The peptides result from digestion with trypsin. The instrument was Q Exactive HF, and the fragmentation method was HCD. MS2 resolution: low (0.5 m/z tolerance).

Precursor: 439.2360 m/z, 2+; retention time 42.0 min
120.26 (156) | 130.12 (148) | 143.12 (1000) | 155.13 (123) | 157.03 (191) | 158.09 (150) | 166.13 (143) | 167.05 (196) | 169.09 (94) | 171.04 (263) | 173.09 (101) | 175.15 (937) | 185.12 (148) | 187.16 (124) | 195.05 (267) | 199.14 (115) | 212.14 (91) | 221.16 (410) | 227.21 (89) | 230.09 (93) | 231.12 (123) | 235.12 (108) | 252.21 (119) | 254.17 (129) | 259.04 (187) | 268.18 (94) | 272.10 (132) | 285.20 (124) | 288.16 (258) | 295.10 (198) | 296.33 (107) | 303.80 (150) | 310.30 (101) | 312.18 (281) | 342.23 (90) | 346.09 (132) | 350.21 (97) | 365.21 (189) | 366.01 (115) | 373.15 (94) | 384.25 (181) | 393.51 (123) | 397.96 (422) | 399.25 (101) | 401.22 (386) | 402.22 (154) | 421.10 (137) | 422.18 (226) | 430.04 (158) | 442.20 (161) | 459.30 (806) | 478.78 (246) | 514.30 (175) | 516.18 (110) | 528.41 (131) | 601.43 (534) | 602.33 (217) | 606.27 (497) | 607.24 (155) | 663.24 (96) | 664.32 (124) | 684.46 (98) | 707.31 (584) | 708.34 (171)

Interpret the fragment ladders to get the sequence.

The precursor m/z of 439.2360 at charge 2+ translates to a neutral mass of 876.457 Da.

y ions in order from the C-terminus, measured from water plus a proton (19.018):
y1 175.15: +156.13 = R
y2 312.18: +137.03 = H
y3 459.30: +147.12 = F
y4 606.27: +146.97 = F
y5 707.31: +101.04 = T
From the last y ion up to MH+: 170.15 = maybe A + V, or G + L/I; order not shown

b ladder, starting at 1.007 for a proton, read from the N-terminus:
b2 171.04: +170.03 = maybe A + V, or G + L/I; order not shown
b3 272.10: +101.06 = T

Putting the steps together: (170.03 Da)TFFHR. This is not a full sequence.

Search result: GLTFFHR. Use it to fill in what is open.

GL accounts for the 170.03 gap (calc. 170.106).
Its calculated mass is 876.461 Da, and the precursor gives 876.457.

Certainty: 95%
Marked peaks:
143.12 a2
175.15 y1
459.30 y3
707.31 y5
606.27 y4
401.22 b4-H2O
312.18 y2
171.04 b2
295.10 y2-NH3
708.34 y5 M+1
442.20 y3-NH3
607.24 y4 M+1
303.80 y4++
272.10 b3
254.17 b3-H2O